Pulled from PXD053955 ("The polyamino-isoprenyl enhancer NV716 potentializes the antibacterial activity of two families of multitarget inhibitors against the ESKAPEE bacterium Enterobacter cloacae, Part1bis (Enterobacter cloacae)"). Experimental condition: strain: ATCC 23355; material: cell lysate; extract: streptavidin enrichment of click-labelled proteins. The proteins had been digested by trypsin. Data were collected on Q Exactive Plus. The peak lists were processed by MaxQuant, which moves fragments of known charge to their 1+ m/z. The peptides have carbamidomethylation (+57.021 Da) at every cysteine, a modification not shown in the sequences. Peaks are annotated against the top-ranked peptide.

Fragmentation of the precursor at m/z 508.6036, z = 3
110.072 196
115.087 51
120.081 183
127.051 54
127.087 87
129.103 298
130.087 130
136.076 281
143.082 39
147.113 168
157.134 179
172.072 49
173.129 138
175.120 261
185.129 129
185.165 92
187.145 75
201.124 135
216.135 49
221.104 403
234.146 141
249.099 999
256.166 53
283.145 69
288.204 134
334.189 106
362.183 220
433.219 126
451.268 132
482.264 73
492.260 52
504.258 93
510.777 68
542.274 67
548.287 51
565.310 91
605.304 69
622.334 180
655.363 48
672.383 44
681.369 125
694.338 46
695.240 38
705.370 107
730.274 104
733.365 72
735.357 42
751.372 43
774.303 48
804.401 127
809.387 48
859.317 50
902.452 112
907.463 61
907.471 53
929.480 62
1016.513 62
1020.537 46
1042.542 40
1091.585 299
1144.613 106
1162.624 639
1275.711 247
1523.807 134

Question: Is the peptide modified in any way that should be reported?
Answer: Yes, it bears cyclisation to pyroglutamate on the N-terminus.

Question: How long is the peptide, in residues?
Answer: The peptide is 14 residues long.

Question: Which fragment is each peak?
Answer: {"147.11": "y(1)", "234.15": "y(2)", "482.26": "y(4)", "694.34": "y(6)", "907.46": "y(8)", "1020.54": "y(9)", "510.78": "y(9)^2", "1091.59": "y(10)", "1162.62": "y(11)", "1275.71": "y(12)", "249.10": "b(2)", "362.18": "b(3)", "433.22": "b(4)", "504.26": "b(5)", "1042.54": "b(10)", "129.10": "y(1)-18", "130.09": "y(1)-17", "216.14": "y(2)-18", "1144.61": "y(11)-18", "221.10": "a(2)", "334.19": "a(3)", "1523.81": "parent", "115.09": "internal AA-28", "143.08": "internal AA", "157.13": "internal IA-28", "185.13": "internal IA", "256.17": "internal IAA", "110.07": "immonium H", "120.08": "immonium F"}

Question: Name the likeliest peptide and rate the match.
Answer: (-17.03)-QHIAALGRPDFTSK, probability 0.99